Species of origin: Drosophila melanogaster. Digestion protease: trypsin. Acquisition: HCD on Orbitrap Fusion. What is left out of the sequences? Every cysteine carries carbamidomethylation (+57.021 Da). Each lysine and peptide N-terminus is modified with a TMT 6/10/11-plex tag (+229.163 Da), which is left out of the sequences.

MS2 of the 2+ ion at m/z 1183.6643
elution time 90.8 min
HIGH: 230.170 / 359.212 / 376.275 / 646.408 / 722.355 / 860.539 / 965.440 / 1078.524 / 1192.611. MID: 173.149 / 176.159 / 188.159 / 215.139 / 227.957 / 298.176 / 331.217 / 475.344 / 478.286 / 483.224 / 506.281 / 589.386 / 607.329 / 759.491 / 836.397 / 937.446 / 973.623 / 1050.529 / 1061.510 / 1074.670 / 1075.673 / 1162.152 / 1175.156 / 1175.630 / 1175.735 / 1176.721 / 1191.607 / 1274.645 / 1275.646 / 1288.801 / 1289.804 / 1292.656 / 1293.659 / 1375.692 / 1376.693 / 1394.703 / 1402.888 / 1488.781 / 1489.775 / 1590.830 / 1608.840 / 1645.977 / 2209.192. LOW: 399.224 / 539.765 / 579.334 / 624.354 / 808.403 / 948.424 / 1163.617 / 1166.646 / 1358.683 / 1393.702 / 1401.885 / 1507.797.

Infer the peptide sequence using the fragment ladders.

The precursor m/z of 1183.6643 at charge 2+ translates to a neutral mass of 2365.314 Da.

Series: y; read from: C-terminus; start: water plus a proton (19.018):
y1 376.275: +357.257 = K(+229.16)
y2 475.344: +99.069 = V
y3 589.386: +114.042 = N
y4 646.408: +57.022 = G
y5 759.491: +113.083 = L/I
y6 860.539: +101.048 = T
y7 973.623: +113.084 = L/I
y8 1074.670: +101.047 = T
y10 1288.801: +214.131 = a gap (could be L/I + T, in either order)
y11 1401.885: +113.084 = L/I
Step from the final y ion to the whole peptide (MH+): 964.44 = a stretch of undetermined residues

b series, reading in from the N-terminus, initial value a proton (1.007):
b1 359.212: +358.205 = E with the terminal +229.16
b2 506.281: +147.069 = F
b3 607.329: +101.048 = T
b4 722.355: +115.026 = D
b5 836.397: +114.042 = N
b6 965.440: +129.043 = E
b7 1078.524: +113.084 = L/I
b8 1191.607: +113.083 = L/I
b9 1292.656: +101.049 = T
b10 1393.702: +101.046 = T

For the matched peptide, EFTDNELITTLTIGNVK, the calculated mass is 2365.315 Da. Telling L from I takes more than these masses.

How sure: very high, 99%
Ion assignments: 230.170 (whole tag), 965.440 (b6), 722.355 (b4), 1078.524 (b7), 376.275 (y1), 646.408 (y4), 359.212 (b1), 1192.611 (b8 M+1), 860.539 (y6), 759.491 (y5), 1191.607 (b8), 506.281 (b2), 836.397 (b5), 937.446 (a6), 331.217 (a1), 475.344 (y2), 589.386 (y3), 607.329 (b3), 973.623 (y7), 1293.659 (b9 M+1), 1075.673 (y8 M+1), 1289.804 (y10 M+1), 478.286 (a2), 1074.670 (y8), 1050.529 (a7), 1288.801 (y10), 1376.693 (b10-H2O M+1), 1292.656 (b9), 1275.646 (b9-H2O M+1), 1175.156 (parent-NH3(2+)), 1489.775 (b11-H2O M+1), 1375.692 (b10-H2O), 1394.703 (b10 M+1), 1274.645 (b9-H2O), 215.139 (internal IT), 1488.781 (b11-H2O), 1163.617 (a8), 1393.702 (b10), 579.334 (a3), 808.403 (a5), 1401.885 (y11)